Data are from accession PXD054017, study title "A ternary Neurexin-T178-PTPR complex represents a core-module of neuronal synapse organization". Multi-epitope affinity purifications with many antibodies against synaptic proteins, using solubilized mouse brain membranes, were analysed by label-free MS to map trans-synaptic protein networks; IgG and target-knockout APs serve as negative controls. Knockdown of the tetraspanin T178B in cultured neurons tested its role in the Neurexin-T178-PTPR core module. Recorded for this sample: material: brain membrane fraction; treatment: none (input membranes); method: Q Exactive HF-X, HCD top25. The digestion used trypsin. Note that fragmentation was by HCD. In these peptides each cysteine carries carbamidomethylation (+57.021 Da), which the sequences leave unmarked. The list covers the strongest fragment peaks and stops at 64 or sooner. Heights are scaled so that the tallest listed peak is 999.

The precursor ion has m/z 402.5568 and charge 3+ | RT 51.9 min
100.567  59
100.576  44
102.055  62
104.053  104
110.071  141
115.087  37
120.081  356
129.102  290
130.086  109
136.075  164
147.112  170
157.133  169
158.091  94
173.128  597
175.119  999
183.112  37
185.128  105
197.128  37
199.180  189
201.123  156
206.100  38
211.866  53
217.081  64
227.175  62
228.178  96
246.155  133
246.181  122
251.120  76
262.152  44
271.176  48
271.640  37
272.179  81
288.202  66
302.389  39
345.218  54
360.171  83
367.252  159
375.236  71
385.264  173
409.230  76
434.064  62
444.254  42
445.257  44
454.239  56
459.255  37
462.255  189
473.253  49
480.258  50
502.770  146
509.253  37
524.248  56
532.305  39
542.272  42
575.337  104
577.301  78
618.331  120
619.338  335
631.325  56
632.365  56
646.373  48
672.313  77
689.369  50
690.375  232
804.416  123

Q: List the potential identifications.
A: KACLSALSEVK
Est. probability: 0.99

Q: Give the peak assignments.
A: 100.576 [b2++], 102.055 [E immonium], 129.102 [y1-H2O], 130.086 [y1-NH3], 147.112 [y1], 183.112 [b2-NH3], 246.181 [y2], 271.640 [b5-H2O++], 360.171 [b3], 444.254 [y4-H2O], 445.257 [a4], 462.255 [y4], 473.253 [b4], 542.272 [b5-H2O], 575.337 [y5], 631.325 [b6], 646.373 [y6]

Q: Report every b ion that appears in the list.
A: b2, b3, b4 and b6.

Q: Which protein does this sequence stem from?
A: Phosphatidylinositol 4-kinase alpha (Pi4ka, E9Q3L2, Mus musculus), residues 1762 to 1772 (other genes whose proteins hold it: 2).